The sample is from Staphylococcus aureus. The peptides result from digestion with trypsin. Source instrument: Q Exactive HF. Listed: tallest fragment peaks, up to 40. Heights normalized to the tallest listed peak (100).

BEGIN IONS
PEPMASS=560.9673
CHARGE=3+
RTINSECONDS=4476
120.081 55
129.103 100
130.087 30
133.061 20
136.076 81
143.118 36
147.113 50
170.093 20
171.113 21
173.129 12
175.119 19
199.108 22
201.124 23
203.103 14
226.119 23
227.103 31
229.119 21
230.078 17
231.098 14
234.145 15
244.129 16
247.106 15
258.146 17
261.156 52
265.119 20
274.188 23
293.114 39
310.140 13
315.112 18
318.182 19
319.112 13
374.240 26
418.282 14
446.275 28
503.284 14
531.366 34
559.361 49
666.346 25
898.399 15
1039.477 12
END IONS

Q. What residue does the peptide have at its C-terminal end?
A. K = lysine.

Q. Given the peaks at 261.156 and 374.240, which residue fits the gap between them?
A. Spacing 113.084 -> leucine or isoleucine (L/I), residue mass 113.084.

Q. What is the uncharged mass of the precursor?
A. Subtract 1.00728 from the m/z and multiply the result by 3: 1679.880 Da.

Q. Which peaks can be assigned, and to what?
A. 147.113 (y1); 261.156 (y2); 374.240 (y3); 503.284 (y4); 666.346 (y5); 446.275 (b4); 559.361 (b5); 129.103 (y1-H2O); 130.087 (y1-NH3); 244.129 (y2-NH3); 418.282 (a4); 531.366 (a5); 318.182 (int. FGI); 120.081 (immonium F); 136.076 (immonium Y)

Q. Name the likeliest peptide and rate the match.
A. KFGILPETEYEINK, 99%

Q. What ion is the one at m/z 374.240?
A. The peak at m/z 374.240 comes from y3, that is, the last 3 residues (INK), charge 1+.

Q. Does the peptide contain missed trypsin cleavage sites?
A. missed=1; after K1.